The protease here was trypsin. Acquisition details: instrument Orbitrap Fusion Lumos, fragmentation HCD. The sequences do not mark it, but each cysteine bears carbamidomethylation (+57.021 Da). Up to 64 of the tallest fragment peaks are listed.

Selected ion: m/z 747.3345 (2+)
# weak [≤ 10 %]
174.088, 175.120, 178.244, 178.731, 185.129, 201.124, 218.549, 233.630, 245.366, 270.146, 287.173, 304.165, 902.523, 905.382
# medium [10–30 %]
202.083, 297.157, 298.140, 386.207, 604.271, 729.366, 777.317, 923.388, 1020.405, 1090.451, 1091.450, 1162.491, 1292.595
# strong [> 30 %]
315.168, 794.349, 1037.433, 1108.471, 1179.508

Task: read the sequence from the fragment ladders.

For the precursor at m/z 747.3345 in charge state 2+, the neutral mass is 1492.654 Da.

y-ion series, C-terminus onward, starting at 19.018 (water plus a proton):
y1 175.120: +156.102 = R
y2 304.165: +129.045 = E
y? 604.271: +300.106 = tentatively H + Y, or N + W, order unknown
y? 794.349: +190.078 = W(+3.99)
y? 923.388: +129.039 = E
y? 1037.433: +114.045 = N
y? 1108.471: +71.038 = A
y? 1179.508: +71.037 = A
y? 1292.595: +113.087 = L/I
What is left from the last y ion to MH+: 201.07 = tentatively N + S, order unknown

b series read N-terminus first; origin at a proton (1.007):
b2 202.083: +201.076 = tentatively N + S, order unknown
b3 315.168: +113.085 = L/I
b4 386.207: +71.039 = A

Putting the steps together: <201.076>LAANEW(+3.99)<300.106>ER. This is not a full sequence. L stands for leucine or isoleucine, which have the same mass.

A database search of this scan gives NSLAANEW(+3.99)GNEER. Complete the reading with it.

201.076 = NS (calculated 201.075)
300.106 = GNE (calculated 300.107)
Its calculated mass is 1492.654 Da, and the precursor gives 1492.654.

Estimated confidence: probable
Explained peaks:
1179.508 y10
1108.471 y9
1037.433 y8
315.168 b3
794.349 y6
604.271 y5
202.083 b2
923.388 y7
297.157 b3-H2O
1292.595 y11
1091.450 y9-NH3
1162.491 y10-NH3
777.317 y6-NH3
386.207 b4
298.140 b3-NH3
1020.405 y8-NH3
1090.451 y9-H2O
287.173 a3
174.088 a2
304.165 y2
201.124 int SL
175.120 y1
905.382 y7-H2O
185.129 int LA